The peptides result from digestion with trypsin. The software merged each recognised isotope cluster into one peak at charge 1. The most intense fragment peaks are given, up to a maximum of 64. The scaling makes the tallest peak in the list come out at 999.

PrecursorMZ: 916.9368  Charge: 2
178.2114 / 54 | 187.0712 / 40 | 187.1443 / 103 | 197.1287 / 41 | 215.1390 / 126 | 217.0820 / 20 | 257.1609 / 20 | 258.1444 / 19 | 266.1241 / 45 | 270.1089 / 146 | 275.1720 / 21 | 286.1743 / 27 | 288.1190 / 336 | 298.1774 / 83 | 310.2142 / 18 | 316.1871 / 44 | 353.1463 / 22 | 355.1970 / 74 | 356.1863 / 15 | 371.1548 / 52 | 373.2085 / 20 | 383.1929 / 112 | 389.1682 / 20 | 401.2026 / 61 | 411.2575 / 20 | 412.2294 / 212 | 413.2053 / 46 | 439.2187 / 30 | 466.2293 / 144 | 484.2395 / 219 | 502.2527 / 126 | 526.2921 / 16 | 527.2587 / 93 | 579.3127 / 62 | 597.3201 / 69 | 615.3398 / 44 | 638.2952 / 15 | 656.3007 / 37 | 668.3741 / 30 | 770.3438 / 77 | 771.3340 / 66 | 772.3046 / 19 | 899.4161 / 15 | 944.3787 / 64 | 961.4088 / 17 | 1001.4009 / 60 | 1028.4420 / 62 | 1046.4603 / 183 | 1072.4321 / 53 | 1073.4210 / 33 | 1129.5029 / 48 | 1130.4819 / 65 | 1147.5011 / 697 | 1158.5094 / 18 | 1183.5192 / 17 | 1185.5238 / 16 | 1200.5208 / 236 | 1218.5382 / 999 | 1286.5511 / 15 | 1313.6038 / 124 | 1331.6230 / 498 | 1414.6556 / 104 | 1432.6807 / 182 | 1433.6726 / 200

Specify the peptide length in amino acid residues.
16 residues in total.

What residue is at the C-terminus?
Lysine (K).

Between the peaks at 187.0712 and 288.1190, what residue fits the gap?
Gap: 101.0478 | Match: threonine (T) | Residue mass: 101.0477

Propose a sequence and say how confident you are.
ADTLTLATEFNEDHQK (confident)

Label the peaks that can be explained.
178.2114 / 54 [?] | 187.0712 / 40 [b2] | 187.1443 / 103 [int(TL-28)] | 197.1287 / 41 [int(TL-18)] | 215.1390 / 126 [int(TL)] | 217.0820 / 20 [int(DT)] | 257.1609 / 20 [y2-18] | 258.1444 / 19 [y2-17] | 266.1241 / 45 [int(HQ)] | 270.1089 / 146 [b3-18] | 275.1720 / 21 [y2] | 286.1743 / 27 [int(TLA)] | 288.1190 / 336 [b3] | 298.1774 / 83 [int(TLT-18)] | 310.2142 / 18 [?] | 316.1871 / 44 [int(TLT)] | 353.1463 / 22 [?] | 355.1970 / 74 [?] | 356.1863 / 15 [?] | 371.1548 / 52 [?] | 373.2085 / 20 [a4] | 383.1929 / 112 [b4-18] | 389.1682 / 20 [?] | 401.2026 / 61 [b4] | 411.2575 / 20 [?] | 412.2294 / 212 [y3] | 413.2053 / 46 [?] | 439.2187 / 30 [?] | 466.2293 / 144 [?] | 484.2395 / 219 [b5-18] | 502.2527 / 126 [b5] | 526.2921 / 16 [?] | 527.2587 / 93 [y4] | 579.3127 / 62 [?] | 597.3201 / 69 [b6-18] | 615.3398 / 44 [b6] | 638.2952 / 15 [y5-18] | 656.3007 / 37 [y5] | 668.3741 / 30 [?] | 770.3438 / 77 [y6] | 771.3340 / 66 [b14-17(2+)] | 772.3046 / 19 [?] | 899.4161 / 15 [?] | 944.3787 / 64 [?] | 961.4088 / 17 [?] | 1001.4009 / 60 [?] | 1028.4420 / 62 [y8-18] | 1046.4603 / 183 [y8] | 1072.4321 / 53 [?] | 1073.4210 / 33 [?] | 1129.5029 / 48 [y9-18] | 1130.4819 / 65 [y9-17] | 1147.5011 / 697 [y9] | 1158.5094 / 18 [?] | 1183.5192 / 17 [?] | 1185.5238 / 16 [?] | 1200.5208 / 236 [y10-18] | 1218.5382 / 999 [y10] | 1286.5511 / 15 [?] | 1313.6038 / 124 [y11-18] | 1331.6230 / 498 [y11] | 1414.6556 / 104 [y12-18] | 1432.6807 / 182 [y12] | 1433.6726 / 200 [y12+i]

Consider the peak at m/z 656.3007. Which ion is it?
m/z 656.3007 is due to y5, that is, the last 5 residues (EDHQK), charge 1+.

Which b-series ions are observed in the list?
b2, b3, b4, b5 and b6.

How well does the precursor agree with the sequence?
The calculated m/z equals 916.9367; accordingly, the error equals +0.1 ppm.

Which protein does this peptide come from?
phenylalanine--tRNA ligase (LOC113496381, A0A7E5VSX5, Trichoplusia ni), residues 17 to 32.